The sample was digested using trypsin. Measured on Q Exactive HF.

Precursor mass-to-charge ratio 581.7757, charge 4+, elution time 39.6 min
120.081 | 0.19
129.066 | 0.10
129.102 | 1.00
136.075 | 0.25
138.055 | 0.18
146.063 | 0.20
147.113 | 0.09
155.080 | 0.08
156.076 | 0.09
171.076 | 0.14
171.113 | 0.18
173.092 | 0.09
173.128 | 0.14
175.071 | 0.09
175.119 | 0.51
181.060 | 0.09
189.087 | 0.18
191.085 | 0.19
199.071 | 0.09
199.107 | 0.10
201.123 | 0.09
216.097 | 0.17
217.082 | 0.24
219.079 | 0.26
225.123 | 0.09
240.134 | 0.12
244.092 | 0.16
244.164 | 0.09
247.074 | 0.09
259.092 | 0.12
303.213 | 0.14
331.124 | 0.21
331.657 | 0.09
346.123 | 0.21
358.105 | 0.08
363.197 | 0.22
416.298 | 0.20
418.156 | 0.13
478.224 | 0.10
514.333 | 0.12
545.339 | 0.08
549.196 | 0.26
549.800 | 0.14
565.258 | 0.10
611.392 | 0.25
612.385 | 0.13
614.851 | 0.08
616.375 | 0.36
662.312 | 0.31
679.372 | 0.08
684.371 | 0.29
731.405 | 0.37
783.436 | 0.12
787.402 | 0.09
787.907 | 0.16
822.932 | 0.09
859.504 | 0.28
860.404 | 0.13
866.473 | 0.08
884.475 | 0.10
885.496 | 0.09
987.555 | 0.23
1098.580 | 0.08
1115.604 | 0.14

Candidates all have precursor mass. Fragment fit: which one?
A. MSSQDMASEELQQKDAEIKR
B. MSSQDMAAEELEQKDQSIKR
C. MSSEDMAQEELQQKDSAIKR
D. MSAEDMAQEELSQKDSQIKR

MSSQDMASEELQQKDAEIKR (A). Looking at matched b and y ions, we get 15 for A, 7 for B, 4 for C and 4 for D.

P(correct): 0.99
Peak identities:
175.119,y1
191.085,a2
219.079,b2
303.213,y2
331.124,int(SQD)
346.123,int(SEE)
416.298,y3
418.156,int(SSQD)
545.339,y4
549.196,b5
549.800,y9-NH3^2
614.851,y10^2
616.375,y5
679.372,y11^2
731.405,y6
787.402,y13^2
787.907,y13^2 isotope
822.932,y14^2
859.504,y7
987.555,y8
1098.580,y9-NH3
1115.604,y9
Another precursor seems to contribute: IGRIEDVTPTPSDSTR [z=3] - b2 171.113, y3 363.197, y4 478.224, y5 565.258, y6 662.312, b7 783.436, y8 860.404